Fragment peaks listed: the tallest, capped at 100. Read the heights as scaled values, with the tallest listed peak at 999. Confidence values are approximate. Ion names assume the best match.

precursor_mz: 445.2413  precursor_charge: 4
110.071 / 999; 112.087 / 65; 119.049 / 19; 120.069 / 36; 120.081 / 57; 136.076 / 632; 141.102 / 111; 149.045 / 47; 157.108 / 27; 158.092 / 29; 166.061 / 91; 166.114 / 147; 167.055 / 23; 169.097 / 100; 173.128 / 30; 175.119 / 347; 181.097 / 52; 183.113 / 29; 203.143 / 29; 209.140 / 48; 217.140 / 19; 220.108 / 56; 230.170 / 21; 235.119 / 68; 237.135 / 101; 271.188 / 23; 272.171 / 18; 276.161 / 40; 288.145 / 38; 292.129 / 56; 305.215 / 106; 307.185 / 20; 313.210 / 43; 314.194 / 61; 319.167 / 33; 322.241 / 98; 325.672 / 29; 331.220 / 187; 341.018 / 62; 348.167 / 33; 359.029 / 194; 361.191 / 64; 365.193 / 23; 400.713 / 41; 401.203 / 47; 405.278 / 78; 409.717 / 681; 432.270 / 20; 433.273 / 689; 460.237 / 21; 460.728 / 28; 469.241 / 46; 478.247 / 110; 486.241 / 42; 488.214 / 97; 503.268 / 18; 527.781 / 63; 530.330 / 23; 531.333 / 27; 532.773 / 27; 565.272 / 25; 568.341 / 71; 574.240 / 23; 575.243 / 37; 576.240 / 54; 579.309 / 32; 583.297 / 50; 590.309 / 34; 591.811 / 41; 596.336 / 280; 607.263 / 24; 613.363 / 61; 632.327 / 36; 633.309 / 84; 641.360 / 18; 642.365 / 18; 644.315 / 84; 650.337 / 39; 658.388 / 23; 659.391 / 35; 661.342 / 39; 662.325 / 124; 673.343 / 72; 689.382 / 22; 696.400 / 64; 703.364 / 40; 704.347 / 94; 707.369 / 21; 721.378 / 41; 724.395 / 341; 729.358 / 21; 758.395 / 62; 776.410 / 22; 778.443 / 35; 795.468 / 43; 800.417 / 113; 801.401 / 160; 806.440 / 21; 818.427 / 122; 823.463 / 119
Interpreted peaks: y(1) = 175.119; y(2) = 331.220; y(2)^2 = 166.114; y(4) = 503.268; y(5) = 650.337; y(5)^2 = 325.672; y(6) = 721.378; y(6)^2 = 361.191; y(7) = 818.427; y(7)^2 = 409.717; y(8)^2 = 478.247; y(8)^3 = 319.167; y(9)^2 = 527.781; y(10)^2 = 591.811; y(11)^2 = 673.343; b(1) = 433.273; b(2) = 596.336; b(3) = 724.395; b(4) = 823.463; y(1)-H2O = 157.108; y(1)-NH3 = 158.092; y(2)-H2O = 313.210; y(2)-NH3 = 314.194; y(4)-NH3 = 486.241; y(5)-H2O = 632.327; y(5)-NH3 = 633.309; y(6)-H2O = 703.364; y(6)-NH3 = 704.347; y(7)-H2O = 800.417; y(7)-NH3 = 801.401; y(7)-H2O^2 = 400.713; y(7)-NH3^2 = 401.203; y(8)-H2O^2 = 469.241; y(10)-NH3^2 = 583.297; b(2)-NH3 = 579.309; b(3)-NH3 = 707.369; b(4)-NH3 = 806.440; a(1) = 405.278; a(2) = 568.341; a(3) = 696.400; a(4) = 795.468; internal-PA-CO = 141.102; internal-PA = 169.097; internal-VH-CO = 209.140; internal-HP = 235.119; internal-VH = 237.135; internal-YQ = 292.129; internal-QVH = 365.193; internal-PAFGD = 488.214; internal-PAFGDR = 644.315; immonium H = 110.071; immonium R-NH3 = 112.087; immonium F = 120.081; immonium Y = 136.076; intact tag = 305.215
Peptide: [TMTpro]-QYQVHPAFGDRR
Conf.: almost certain, 99%
Alternatives: none close
Molecular formula: C73[13C]7H121N23[15N]2O21 | Monoisotopic mass: 1776.9344 Da | Precursor error: +0.9 ppm | Intensity explained: 80% | Cleavages seen: 10 of 11 | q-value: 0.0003 | From protein: Proline dehydrogenase 1, mitochondrial (Prodh, Q9WU79) | Neutral mass: 1776.936 Da

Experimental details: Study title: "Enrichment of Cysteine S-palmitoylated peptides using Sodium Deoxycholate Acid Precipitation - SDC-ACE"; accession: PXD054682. Species listed for the study: Acyrthosiphon pisum and Mus musculus. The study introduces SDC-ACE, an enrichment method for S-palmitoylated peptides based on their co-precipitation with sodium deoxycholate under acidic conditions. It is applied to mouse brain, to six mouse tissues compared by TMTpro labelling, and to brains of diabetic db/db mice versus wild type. Sample details: material: tissue membrane protein fraction (pooled TMT mix of six tissues); tmt channels: kidney, heart, brain, liver, brown adipose tissue, white adipose tissue (2 replicates each), tissue mixture; extract: SDC-ACE enriched de-palmitoylated peptides; method: TMTpro labelling, high pH RP fractionation, Orbitrap Exploris 480, HCD; fraction: high pH fraction 05. The protease here was trypsin. Fragmentation: HCD.